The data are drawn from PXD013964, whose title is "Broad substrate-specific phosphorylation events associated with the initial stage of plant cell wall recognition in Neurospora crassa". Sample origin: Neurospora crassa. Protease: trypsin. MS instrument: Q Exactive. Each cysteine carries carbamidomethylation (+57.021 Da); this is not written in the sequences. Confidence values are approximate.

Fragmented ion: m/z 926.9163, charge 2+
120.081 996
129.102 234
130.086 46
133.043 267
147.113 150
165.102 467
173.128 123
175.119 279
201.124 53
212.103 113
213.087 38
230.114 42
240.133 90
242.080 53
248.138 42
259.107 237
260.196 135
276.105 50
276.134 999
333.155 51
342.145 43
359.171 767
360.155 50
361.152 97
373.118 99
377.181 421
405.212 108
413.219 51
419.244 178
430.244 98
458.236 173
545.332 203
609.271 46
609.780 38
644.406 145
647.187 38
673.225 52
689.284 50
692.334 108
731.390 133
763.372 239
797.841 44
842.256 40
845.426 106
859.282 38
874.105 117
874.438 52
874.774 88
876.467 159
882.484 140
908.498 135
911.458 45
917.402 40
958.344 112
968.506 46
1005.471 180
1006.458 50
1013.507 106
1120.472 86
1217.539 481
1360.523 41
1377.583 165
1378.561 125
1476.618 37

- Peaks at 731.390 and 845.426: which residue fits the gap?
  Peak-to-peak difference 114.036; matches asparagine (N), residue mass 114.043.

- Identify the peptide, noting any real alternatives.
  FQTVCPDCNGEGEVIK - almost certain, 99%

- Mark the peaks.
  Imm-F at 120.081, y1-H2O at 129.102, y1-NH3 at 130.086, Imm-C(cam) at 133.043, y1 at 147.113, int(TV-CO) at 173.128, int(TV) at 201.124, int(QT-H2O) at 212.103, int(PD) at 213.087, int(QT) at 230.114, a2 at 248.138, b2-NH3 at 259.107, y2 at 260.196, b2 at 276.134, b3-H2O at 359.171, b3-NH3 at 360.155, int(TVC) at 361.152, int(CPD) at 373.118, b3 at 377.181, b4-H2O at 458.236, y5 at 545.332, y11(2+) at 609.271, int(PDCNGE) at 673.225, y12(2+) at 689.284, y7 at 731.390, y8 at 845.426, y9 at 1005.471, y10 at 1120.472, y11 at 1217.539, y12 at 1377.583, y13 at 1476.618

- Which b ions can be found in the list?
  b2 and b3.

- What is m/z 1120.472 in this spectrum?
  That's y10 at m/z 1120.472, in other words the last 10 residues (DCNGEGEVIK), charge 1+.